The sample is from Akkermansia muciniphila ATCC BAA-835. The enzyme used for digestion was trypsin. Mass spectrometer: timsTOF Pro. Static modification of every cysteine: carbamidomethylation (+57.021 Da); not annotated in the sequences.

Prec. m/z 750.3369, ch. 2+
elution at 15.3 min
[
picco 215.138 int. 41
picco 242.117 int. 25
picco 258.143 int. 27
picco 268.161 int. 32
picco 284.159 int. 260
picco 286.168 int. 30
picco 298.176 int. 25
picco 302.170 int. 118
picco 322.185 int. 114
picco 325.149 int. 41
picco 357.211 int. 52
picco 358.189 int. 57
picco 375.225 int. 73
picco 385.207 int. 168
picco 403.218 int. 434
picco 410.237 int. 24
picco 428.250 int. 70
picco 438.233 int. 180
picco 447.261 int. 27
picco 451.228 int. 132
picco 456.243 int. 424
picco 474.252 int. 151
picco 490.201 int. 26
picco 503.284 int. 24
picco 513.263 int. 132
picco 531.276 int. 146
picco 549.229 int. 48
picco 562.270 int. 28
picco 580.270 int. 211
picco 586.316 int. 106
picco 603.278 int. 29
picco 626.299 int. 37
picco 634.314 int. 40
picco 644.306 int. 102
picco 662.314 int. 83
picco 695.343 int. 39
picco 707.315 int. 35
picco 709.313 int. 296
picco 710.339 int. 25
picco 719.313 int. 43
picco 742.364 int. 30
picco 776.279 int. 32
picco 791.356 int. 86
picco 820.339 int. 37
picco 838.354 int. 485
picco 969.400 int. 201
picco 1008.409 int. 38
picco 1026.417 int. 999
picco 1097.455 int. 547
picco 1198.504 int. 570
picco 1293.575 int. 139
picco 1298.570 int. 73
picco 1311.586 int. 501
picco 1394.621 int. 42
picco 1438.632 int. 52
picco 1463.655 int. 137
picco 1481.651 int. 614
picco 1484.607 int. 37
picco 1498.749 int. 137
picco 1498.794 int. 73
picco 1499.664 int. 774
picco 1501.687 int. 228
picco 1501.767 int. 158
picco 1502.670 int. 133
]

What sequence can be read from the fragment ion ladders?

The neutral mass calculated from the precursor m/z 750.3369 and charge 2+ is 1498.659 Da.

With water plus a proton (19.018) as the starting point, the y ladder from the C-terminus reads:
y2 322.185: +303.167 = tentatively F + R, order unknown
y3 451.228: +129.043 = E
y4 580.270: +129.042 = E
y5 709.313: +129.043 = E
y6 838.354: +129.041 = E
y7 969.400: +131.046 = M
y8 1026.417: +57.017 = G
y9 1097.455: +71.038 = A
y10 1198.504: +101.049 = T
y11 1311.586: +113.082 = L/I
Remaining mass between the last y ion and MH+: 188.08 = tentatively G + M, or S + T, order unknown

b series, read from the N-terminus, beginning at a proton (1.007):
b 302.170: +301.163 = a stretch that the mass alone does not identify
b 403.218: +101.048 = T
b 474.252: +71.034 = A
b 531.276: +57.024 = G
b 662.314: +131.038 = M
b 791.356: +129.042 = E

So far the sequence reads {188.08}LTAGMEEEE{303.167}, with masses in place of the unread parts. L is written for L/I.

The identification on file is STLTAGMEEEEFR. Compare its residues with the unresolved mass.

ST weighs 188.080, for the gap of 188.08.
FR weighs 303.170, for the gap of 303.167.
Whole peptide: calculated 1498.661 Da, measured 1498.659.

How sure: very strong, 99%
Marked peaks: 322.185 [y2]; 451.228 [y3]; 580.270 [y4]; 709.313 [y5]; 838.354 [y6]; 969.400 [y7]; 1026.417 [y8]; 1097.455 [y9]; 549.229 [y9(2+)]; 1198.504 [y10]; 1311.586 [y11]; 302.170 [b3]; 403.218 [b4]; 474.252 [b5]; 531.276 [b6]; 662.314 [b7]; 791.356 [b8]; 820.339 [y6-18]; 1008.409 [y8-18]; 1293.575 [y11-18]; 1394.621 [y12-18]; 284.159 [b3-18]; 385.207 [b4-18]; 456.243 [b5-18]; 513.263 [b6-18]; 644.306 [b7-18]; 375.225 [a4]; 503.284 [a6]; 1499.664 [prec]; 215.138 [int TL]